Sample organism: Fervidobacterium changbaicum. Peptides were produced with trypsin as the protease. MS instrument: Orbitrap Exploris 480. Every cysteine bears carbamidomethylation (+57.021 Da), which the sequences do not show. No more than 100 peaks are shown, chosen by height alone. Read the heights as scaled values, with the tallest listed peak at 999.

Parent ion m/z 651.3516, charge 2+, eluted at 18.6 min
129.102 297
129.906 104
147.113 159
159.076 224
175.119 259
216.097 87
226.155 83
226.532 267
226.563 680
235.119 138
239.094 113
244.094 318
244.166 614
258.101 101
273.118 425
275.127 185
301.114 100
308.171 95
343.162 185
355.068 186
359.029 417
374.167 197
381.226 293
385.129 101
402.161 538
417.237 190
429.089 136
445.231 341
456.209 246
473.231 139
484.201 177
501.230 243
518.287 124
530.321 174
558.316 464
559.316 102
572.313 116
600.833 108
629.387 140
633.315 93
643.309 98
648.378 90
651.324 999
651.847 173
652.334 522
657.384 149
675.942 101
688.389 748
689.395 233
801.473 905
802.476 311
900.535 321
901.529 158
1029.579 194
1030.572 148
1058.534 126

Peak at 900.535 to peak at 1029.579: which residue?
The two peaks differ by 129.044; this matches glutamate (E), residue mass 129.043.

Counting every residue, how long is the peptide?
12 residues in total.

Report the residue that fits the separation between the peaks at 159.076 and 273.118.
A difference of 114.042 is observed; it matches asparagine (N), residue mass 114.043.

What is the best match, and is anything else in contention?
TGNEVIGLHHPK [confident]

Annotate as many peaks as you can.
129.102 y1-18, 147.113 y1, 159.076 b2, 216.097 internal NE-28, 226.155 y2-18, 235.119 internal HP, 244.094 internal NE, 244.166 y2, 273.118 b3, 275.127 internal HH, 301.114 internal GNE, 308.171 internal GLH, 343.162 internal NEV, 374.167 a4, 381.226 y3, 385.129 b4-17, 402.161 b4, 445.231 internal GLHH, 484.201 b5-17, 501.230 b5, 518.287 y4, 572.313 y10^2+, 600.833 y11^2+, 688.389 y6, 689.395 y6 13C, 801.473 y7, 802.476 y7 13C, 900.535 y8, 1029.579 y9, 1058.534 b10